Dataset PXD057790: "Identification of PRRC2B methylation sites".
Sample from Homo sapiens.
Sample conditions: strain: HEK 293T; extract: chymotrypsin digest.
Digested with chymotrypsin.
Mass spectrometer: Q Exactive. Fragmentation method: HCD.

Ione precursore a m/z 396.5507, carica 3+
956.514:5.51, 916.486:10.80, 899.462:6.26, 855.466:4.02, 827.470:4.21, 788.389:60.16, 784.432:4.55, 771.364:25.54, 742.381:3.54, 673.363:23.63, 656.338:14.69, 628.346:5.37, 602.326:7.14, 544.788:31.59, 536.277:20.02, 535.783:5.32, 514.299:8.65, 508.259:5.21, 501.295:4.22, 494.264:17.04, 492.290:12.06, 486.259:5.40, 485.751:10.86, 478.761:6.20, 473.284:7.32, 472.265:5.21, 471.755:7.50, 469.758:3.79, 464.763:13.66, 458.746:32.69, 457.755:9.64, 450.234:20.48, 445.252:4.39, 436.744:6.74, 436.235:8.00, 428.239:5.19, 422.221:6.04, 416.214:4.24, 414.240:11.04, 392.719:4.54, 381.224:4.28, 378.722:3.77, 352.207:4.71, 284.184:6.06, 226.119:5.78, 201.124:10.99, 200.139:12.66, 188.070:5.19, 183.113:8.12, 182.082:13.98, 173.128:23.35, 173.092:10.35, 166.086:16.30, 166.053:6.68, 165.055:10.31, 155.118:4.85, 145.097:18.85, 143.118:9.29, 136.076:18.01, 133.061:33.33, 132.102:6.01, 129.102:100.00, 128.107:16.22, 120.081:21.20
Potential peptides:
1) VTAKDAERAIN | 99%
Modified residues: none | Monoisotopic mass: 1186.6306 Da | Error: -0.3 ppm | Explained intensity: 52% | Bonds covered: 10 of 10 | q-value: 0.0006 | Neutral mass: 1186.630 Da | Order taken from the database: none
What each peak is: 133.061 [y1], 145.097 [internal TA-CO], 173.092 [internal TA], 173.128 [a2], 183.113 [b2-H2O], 200.139 [internal AK], 201.124 [b2], 416.214 [internal TAKD], 436.235 [b8++], 450.234 [y8-NH3++], 458.746 [y8++], 471.755 [b9++], 473.284 [y4], 485.751 [y9-NH3++], 494.264 [y9++], 535.783 [y10-H2O++], 536.277 [y10-NH3++], 544.788 [y10++], 602.326 [y5], 656.338 [y6-NH3], 673.363 [y6], 771.364 [y7-NH3], 788.389 [y7], 899.462 [y8-NH3], 916.486 [y8]